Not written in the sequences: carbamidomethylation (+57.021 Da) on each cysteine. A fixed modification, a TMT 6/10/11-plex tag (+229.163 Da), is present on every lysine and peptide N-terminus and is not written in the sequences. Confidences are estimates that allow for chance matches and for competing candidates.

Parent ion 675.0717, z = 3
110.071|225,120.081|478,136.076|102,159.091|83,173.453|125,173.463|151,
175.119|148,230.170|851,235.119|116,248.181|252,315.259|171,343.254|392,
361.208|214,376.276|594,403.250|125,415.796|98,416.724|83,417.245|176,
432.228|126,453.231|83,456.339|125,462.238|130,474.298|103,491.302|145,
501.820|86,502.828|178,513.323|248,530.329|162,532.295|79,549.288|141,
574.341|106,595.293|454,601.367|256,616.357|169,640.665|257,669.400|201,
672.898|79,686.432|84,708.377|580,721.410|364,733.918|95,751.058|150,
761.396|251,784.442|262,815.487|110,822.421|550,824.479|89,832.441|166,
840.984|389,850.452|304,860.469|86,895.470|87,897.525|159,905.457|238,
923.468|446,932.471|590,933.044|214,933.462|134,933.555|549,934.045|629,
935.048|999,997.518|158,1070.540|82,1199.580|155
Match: IITEGFEAAKEK
Reliability: 0.99
PTMs: only the fixed ones
Elemental formula: C84[13C]12H158N17[15N]3O26
Precursor mass error: -1.8 ppm
Bond coverage: 6 of 11
From protein: T-complex protein 1 subunit zeta (CCT6A, P40227)
Residues: 118-129
Taxon: Homo sapiens
Observed mass: 2022.193 Da
Residues whose order the peaks leave open: G5-E7, A8-E11
Assignments:
| m/z | ion |
|---|---|
| 376.276 | y1 +K |
| 502.828 | y5^2+ |
| 669.400 | y8^2+ +GFE |
| 733.918 | y9^2+ +E |
| 784.442 | y10^2+ +T |
| 840.984 | y11^2+ +I |
| 343.254 | b1 +I |
| 456.339 | b2 +I |
| 686.432 | b4 +TE |
| 824.479 | b11^2+ |
| 315.259 | a1 |
| 120.081 | imm F |
| 230.170 | cleaved tag |

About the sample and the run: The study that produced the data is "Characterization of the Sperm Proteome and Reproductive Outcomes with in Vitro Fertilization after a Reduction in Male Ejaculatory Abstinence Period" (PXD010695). Species: Homo sapiens. Experimental condition: material: sperm from semen; clinical group: normal. Proteins were cut into peptides with trypsin. Instrument: Orbitrap Fusion, HCD.